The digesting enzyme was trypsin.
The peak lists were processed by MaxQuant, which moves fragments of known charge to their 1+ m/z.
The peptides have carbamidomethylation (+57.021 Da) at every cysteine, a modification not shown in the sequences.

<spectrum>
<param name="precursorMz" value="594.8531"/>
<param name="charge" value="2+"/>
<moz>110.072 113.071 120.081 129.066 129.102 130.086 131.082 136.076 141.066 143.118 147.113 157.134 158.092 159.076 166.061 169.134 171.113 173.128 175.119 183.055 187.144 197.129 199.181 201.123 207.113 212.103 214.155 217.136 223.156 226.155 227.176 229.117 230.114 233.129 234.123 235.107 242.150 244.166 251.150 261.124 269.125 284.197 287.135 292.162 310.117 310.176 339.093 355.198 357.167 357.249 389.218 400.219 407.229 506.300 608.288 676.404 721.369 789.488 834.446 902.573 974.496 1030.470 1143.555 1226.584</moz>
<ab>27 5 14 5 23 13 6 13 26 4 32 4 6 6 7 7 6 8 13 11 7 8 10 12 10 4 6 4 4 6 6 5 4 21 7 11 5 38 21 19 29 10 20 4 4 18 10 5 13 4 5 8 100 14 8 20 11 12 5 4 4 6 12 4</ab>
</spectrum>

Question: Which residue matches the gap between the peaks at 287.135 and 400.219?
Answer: The peaks are 113.084 apart, matching leucine or isoleucine (L/I) with residue mass 113.084.

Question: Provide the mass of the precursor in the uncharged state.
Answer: It comes to 1187.692 Da, via (m/z − 1.00728) × 2.

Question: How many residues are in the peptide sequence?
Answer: 11 residues long.

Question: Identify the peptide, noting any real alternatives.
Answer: GTQLLGIVPYK (99%)

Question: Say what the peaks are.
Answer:
- 129.102: y1-H2O
- 130.086: y1-NH3
- 131.082: a2
- 136.076: immonium Y
- 141.066: b2-H2O
- 143.118: internal LG-CO
- 147.113: y1
- 159.076: b2
- 169.134: internal VP-CO
- 171.113: internal LG
- 197.129: internal VP
- 199.181: internal LL-CO
- 212.103: internal TQ-H2O
- 214.155: internal QL-CO
- 227.176: internal LL
- 230.114: internal TQ
- 233.129: internal PY-CO
- 242.150: internal QL
- 261.124: internal PY
- 269.125: b3-H2O
- 284.197: internal LLG
- 287.135: b3
- 310.176: y2
- 389.218: y3-H2O
- 400.219: b4
- 407.229: y3
- 506.300: y4
- 676.404: y6
- 789.488: y7
- 902.573: y8

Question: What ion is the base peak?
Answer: That peak, m/z 407.229, is y3: the last 3 residues (PYK), charge 1+.

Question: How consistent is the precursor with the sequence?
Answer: Using the theoretical m/z of 594.8530, one obtains an error of +0.2 ppm.

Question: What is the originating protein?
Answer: Polynucleotide 5'-hydroxyl-kinase NOL9 (LOC118265754, A0A9R0CZG6, Spodoptera frugiperda), residues 784 to 794.